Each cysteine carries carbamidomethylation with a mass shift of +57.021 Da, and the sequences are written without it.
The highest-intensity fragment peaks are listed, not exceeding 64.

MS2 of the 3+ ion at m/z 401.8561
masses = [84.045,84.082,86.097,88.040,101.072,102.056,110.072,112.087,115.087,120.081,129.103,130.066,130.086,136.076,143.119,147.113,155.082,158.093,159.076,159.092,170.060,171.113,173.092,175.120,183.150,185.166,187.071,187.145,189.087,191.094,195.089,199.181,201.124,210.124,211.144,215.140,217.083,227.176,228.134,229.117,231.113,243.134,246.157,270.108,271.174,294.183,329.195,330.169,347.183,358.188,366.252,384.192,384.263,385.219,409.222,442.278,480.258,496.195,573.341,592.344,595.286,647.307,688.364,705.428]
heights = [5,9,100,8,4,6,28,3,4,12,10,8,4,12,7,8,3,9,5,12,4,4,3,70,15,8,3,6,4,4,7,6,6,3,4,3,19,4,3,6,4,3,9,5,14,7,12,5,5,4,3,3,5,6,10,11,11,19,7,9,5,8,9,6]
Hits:
1. HGWDLDAYAR (confidence 99%)
Elemental formula: C54H74N16O16 | Monoisotopic mass: 1202.5469 Da | Error: -0.3 ppm | Backbone bonds with an ion: 7 of 9 | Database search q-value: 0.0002 | From protein: Transketolase 2 (tktB, A0ABY3YVY9) | Residues whose order the peaks leave open: H1-G2, W3-D4
Identified fragments: immonium L/I at 86.097, y1 at 175.120, immonium H at 110.072, b4 at 496.195, immonium Y at 136.076, immonium W at 159.092, y4 at 480.258, y3 at 409.222, y1-NH3 at 158.093, y2 at 246.157, immonium D at 88.040, b2 at 195.089, internal DL at 229.117, internal DL-CO at 201.124, y5 at 595.286, internal DA-CO at 159.076, internal DA at 187.071, immonium R-NH3 at 112.087

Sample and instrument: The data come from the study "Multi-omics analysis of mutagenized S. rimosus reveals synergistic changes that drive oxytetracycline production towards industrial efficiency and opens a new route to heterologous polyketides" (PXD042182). This sample is of Streptomyces rimosus subsp. rimosus origin. Experimental condition: material: cells. Protease used: trypsin. Mass spectrometer: Q Exactive HF. Note that fragments of known charge are reported as if singly charged.